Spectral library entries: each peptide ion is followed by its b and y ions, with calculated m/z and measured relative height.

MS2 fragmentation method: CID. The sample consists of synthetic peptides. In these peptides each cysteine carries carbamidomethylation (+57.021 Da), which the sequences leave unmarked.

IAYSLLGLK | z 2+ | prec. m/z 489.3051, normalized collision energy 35
147.113 10 y1
185.128 210 b2
215.655 30 y4++
260.197 10 y2
272.197 10 y5++
317.218 80 y3
348.192 40 b3
397.245 200 y7++
430.302 60 y4
432.763 40 y8++
435.224 50 b4
543.386 70 y5
548.308 20 b5
630.419 130 y6
661.392 60 b6
718.413 40 b7
793.482 999 y7
831.497 40 b8
864.519 130 y8

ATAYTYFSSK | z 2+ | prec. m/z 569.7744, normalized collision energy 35
173.092 67 b2
234.145 44 y2
244.129 44 b3
321.177 155 y3
407.193 155 b4
448.213 111 y7++
468.245 355 y4
483.732 200 y8++
508.240 266 b5
534.256 621 y9++
631.309 444 y5
671.304 311 b6
732.356 710 y6
818.372 133 b7
895.420 599 y7
905.404 44 b8
966.457 999 y8

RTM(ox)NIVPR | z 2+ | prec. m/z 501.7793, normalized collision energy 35
175.119 360 y1
242.666 30 y4++
258.156 140 b2
260.121 20 b4++
272.172 260 y2
299.687 40 y5++
316.663 110 b5++
366.197 40 b6++
371.240 140 y3
373.205 390 y6++
405.191 80 b3
414.723 60 b7++
423.729 150 y7++
484.324 999 y4
519.234 60 b4
598.367 60 y5
632.318 90 b5
731.387 599 b6
745.403 50 y6
828.440 310 b7
846.450 230 y7